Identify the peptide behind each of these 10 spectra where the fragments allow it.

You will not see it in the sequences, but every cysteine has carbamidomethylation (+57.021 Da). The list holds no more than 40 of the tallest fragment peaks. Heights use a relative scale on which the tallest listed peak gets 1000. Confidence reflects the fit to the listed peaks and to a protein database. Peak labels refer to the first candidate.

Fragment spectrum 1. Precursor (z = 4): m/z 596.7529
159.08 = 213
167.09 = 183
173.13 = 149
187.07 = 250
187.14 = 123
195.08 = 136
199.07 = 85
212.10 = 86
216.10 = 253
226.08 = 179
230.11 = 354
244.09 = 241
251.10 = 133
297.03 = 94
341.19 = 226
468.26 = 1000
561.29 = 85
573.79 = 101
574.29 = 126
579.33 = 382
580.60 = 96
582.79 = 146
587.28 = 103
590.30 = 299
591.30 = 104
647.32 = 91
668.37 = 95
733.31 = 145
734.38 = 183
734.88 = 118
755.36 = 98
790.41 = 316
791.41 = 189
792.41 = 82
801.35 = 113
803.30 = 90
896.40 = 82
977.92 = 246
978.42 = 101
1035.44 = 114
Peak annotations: no assignments
Rank 1: no reliable match

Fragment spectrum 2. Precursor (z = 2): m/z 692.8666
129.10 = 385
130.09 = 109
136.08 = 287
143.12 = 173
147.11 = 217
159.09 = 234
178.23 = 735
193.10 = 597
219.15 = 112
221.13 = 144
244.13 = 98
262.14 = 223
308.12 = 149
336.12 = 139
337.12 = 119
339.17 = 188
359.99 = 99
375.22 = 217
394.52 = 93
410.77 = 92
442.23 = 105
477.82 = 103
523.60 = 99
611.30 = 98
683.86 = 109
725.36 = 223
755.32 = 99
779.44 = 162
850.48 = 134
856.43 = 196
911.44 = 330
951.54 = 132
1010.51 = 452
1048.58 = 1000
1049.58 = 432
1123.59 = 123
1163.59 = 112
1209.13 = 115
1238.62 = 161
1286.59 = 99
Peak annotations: no assignments
Rank 1: no peptide assigned

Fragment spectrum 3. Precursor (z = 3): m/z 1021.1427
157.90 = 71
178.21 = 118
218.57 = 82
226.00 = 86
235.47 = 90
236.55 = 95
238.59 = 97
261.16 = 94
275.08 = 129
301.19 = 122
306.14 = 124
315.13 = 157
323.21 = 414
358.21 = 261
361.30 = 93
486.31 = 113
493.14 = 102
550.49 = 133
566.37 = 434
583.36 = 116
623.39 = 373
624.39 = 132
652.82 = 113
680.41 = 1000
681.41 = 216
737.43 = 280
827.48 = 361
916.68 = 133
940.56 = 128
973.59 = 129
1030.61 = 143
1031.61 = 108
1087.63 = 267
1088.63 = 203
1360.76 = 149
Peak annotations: no assignments
Rank 1: no confident match

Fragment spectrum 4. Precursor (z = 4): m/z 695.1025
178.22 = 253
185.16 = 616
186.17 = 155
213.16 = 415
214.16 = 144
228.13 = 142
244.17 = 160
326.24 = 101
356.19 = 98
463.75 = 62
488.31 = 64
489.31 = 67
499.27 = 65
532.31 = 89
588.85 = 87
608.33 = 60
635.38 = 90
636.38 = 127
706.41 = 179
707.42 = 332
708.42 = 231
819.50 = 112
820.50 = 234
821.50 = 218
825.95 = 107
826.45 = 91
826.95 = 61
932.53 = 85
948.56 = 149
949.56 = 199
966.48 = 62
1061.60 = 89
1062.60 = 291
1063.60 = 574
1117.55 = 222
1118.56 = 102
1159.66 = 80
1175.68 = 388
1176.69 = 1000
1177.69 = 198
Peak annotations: no assignments
Rank 1: no confident match

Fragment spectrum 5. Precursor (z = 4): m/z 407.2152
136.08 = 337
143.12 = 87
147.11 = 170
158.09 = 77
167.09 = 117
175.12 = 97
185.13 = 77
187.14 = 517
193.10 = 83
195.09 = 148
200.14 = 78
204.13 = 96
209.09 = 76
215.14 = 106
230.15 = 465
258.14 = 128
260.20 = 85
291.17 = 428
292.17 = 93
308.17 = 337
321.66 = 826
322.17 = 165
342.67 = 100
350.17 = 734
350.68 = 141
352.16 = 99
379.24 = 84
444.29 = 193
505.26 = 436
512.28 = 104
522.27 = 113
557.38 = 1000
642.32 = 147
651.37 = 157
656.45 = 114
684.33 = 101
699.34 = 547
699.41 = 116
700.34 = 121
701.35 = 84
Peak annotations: 147.11 = y1, 260.20 = y2, 187.14 = y3²⁺, 651.37 = y11-H3PO4²⁺, 209.09 = b2-H2O, 350.17 = b6-H3PO4²⁺, 684.33 = b5 or b11²⁺, 699.41 = b6-H3PO4 or y6-NH3
Rank 1: EPFT[+79.9663]ELIQKSLIK
Match confidence: 90%
Not ruled out: EPFTELIQKS[+79.9663]LIK [10%]
These differ only in where the modification sits.
Modified residues: phosphorylation on T4

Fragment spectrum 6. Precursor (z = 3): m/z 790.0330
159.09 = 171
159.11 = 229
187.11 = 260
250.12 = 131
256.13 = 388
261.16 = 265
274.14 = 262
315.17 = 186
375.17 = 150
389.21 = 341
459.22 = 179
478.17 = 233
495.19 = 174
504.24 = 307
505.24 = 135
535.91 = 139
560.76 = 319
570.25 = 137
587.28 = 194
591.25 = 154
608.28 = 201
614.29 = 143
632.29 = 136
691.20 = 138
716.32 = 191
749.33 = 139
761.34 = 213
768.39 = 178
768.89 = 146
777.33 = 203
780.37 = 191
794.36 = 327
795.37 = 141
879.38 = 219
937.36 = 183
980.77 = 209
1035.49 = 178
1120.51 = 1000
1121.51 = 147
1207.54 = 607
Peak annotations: no assignments
Rank 1: no reliable match

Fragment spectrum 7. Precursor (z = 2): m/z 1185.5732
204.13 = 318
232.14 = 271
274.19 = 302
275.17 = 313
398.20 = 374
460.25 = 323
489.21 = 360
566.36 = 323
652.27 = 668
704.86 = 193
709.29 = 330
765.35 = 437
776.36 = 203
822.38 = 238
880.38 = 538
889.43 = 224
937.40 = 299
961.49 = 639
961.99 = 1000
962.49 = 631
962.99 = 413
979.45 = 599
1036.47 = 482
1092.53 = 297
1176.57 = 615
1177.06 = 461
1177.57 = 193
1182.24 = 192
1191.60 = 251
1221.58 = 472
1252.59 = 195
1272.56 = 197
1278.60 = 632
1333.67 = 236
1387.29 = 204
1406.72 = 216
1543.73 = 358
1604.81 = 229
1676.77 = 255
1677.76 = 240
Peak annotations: no assignments
Rank 1: unidentified

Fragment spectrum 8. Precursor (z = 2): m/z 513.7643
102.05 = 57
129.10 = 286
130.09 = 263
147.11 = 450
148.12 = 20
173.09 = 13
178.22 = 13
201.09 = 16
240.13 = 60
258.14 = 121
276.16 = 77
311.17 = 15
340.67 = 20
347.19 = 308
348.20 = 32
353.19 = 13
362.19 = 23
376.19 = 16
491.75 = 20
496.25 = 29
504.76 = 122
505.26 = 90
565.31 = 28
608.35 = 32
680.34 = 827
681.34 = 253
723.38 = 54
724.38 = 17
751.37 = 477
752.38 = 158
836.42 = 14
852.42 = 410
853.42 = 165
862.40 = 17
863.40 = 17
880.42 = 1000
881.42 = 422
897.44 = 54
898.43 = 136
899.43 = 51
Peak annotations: 147.11 = y1, 347.19 = y3, 897.44 = y7, 258.14 = b2, 680.34 = b5, 340.67 = b5²⁺, 880.42 = b7, 129.10 = y1-H2O, 240.13 = b2-H2O, 862.40 = b7-H2O, 863.40 = b7-NH3, 102.05 = a1, 504.76 = precursor-H2O²⁺, 681.34 = b5 13C, 881.42 = b7 13C
Rank 1: EQT[+79.9663]KLSIK
Match confidence: 80%

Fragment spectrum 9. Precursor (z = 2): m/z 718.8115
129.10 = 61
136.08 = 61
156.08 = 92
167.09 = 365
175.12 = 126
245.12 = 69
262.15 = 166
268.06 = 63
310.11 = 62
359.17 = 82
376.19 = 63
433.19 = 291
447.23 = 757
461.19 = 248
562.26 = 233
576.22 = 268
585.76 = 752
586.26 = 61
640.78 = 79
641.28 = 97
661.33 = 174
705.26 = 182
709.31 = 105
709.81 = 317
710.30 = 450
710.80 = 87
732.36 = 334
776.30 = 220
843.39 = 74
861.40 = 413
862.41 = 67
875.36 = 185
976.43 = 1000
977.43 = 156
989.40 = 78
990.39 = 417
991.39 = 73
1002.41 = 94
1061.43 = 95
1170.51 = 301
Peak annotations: no assignments
Rank 1: no confident match

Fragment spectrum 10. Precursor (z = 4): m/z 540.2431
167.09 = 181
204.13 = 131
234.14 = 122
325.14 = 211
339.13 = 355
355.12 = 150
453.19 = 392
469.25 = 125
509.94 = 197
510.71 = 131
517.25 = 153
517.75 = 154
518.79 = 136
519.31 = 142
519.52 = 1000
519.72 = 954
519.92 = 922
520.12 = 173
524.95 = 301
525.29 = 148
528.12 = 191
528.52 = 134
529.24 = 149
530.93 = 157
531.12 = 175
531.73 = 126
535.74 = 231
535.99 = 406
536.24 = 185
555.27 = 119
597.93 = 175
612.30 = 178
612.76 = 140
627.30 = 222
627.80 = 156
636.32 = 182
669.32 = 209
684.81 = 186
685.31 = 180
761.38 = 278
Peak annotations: no assignments
Rank 1: unknown

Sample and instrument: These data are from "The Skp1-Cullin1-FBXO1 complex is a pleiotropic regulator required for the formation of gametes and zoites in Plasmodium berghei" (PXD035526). Sample: Plasmodium berghei anka. MS2 resolution: low (0.5 m/z tolerance).